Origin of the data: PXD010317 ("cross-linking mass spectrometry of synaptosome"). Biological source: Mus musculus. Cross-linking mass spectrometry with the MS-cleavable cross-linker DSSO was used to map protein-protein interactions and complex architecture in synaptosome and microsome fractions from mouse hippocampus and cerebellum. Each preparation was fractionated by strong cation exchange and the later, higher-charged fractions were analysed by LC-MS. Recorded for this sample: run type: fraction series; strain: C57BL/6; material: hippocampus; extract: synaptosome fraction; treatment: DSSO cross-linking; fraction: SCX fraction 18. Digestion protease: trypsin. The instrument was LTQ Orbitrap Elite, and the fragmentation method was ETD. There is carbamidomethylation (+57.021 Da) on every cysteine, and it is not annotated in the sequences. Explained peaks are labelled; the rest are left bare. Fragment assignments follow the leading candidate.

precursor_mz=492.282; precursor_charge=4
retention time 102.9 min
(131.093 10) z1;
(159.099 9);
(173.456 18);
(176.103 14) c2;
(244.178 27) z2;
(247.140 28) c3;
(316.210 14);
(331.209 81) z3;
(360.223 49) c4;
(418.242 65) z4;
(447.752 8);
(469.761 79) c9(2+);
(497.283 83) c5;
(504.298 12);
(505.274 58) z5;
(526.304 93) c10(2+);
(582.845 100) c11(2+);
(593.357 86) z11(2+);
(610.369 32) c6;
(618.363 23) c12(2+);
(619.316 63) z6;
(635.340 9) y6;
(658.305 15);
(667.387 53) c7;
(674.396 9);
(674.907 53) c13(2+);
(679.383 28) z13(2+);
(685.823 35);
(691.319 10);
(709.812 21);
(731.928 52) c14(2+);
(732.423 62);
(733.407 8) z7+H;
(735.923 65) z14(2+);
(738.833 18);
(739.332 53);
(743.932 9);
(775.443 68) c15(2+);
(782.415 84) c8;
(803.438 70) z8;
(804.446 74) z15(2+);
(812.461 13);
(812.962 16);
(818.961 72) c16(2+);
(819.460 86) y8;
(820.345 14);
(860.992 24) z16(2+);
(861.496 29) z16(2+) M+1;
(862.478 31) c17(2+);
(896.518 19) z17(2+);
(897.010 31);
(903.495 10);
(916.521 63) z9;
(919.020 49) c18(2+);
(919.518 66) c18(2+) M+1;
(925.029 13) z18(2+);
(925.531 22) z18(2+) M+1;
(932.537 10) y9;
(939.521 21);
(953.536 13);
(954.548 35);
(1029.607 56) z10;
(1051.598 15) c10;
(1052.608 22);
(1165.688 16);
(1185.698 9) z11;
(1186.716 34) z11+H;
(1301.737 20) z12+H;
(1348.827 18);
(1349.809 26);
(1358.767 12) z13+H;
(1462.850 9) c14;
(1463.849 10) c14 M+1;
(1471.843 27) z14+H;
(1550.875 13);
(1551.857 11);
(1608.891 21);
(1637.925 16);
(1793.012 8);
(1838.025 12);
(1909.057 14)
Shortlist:
1. TGAIHIGDRILAINSSSLK | 99%
PTMs: none | Intensity explained: 77% | Bond coverage: 18 of 18 | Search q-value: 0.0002 | Order not shown by the fragments: none